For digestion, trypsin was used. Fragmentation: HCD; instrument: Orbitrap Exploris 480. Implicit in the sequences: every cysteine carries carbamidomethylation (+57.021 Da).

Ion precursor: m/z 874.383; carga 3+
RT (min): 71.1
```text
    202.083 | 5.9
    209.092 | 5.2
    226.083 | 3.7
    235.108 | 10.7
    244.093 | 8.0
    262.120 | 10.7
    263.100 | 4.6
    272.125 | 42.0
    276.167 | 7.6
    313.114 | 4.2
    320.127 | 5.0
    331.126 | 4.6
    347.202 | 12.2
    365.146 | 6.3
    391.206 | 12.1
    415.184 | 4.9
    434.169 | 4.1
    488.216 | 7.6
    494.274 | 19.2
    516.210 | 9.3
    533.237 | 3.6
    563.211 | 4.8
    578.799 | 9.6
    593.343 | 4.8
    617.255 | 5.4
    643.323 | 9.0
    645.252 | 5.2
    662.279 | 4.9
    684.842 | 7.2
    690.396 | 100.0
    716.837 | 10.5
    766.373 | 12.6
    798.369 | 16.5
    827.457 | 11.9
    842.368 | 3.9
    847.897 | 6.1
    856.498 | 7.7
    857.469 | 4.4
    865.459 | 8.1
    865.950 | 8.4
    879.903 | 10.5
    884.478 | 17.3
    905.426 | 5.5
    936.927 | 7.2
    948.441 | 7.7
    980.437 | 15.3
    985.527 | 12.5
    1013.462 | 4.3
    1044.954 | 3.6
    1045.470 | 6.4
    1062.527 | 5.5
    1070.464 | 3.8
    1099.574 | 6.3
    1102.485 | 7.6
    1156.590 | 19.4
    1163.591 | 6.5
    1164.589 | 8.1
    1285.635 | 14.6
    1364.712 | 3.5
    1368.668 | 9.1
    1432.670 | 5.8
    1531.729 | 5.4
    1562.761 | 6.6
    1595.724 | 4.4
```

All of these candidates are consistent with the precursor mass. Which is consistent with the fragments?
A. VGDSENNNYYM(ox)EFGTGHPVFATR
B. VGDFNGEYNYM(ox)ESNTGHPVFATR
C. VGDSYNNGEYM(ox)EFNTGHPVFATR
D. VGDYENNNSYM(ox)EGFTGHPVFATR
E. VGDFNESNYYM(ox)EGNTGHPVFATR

Pick E, VGDFNESNYYM(ox)EGNTGHPVFATR. Matched b and y ion counts: 9 for A, 12 for B, 10 for C, 9 for D and 24 for E.

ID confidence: very high
Peak labels:
m/z 202.083: int. SN
m/z 226.083: int. NE-H2O
m/z 244.093: int. NE
m/z 262.120: int. FN
m/z 272.125: b3
m/z 276.167: y2
m/z 313.114: int. NES-H2O
m/z 320.127: int. GDF
m/z 331.126: int. NES
m/z 347.202: y3
m/z 365.146: int. SNY
m/z 434.169: int. GDFN
m/z 494.274: y4
m/z 516.210: b5-NH3
m/z 533.237: b5
m/z 578.799: y11^2
m/z 593.343: y5
m/z 643.323: y12^2
m/z 645.252: b6-NH3
m/z 662.279: b6
m/z 684.842: y13-CH4SO^2
m/z 690.396: y6
m/z 716.837: y13^2
m/z 766.373: y14-CH4SO^2
m/z 798.369: y14^2
m/z 827.457: y7
m/z 847.897: y15-CH4SO^2
m/z 879.903: y15^2
m/z 884.478: y8
m/z 936.927: y16^2
m/z 948.441: y17-CH4SO^2
m/z 980.437: y17^2
m/z 985.527: y9
m/z 1044.954: y18^2
m/z 1099.574: y10
m/z 1156.590: y11
m/z 1285.635: y12
m/z 1368.668: y13-CH4SO
m/z 1432.670: y13
m/z 1531.729: y14-CH4SO
m/z 1595.724: y14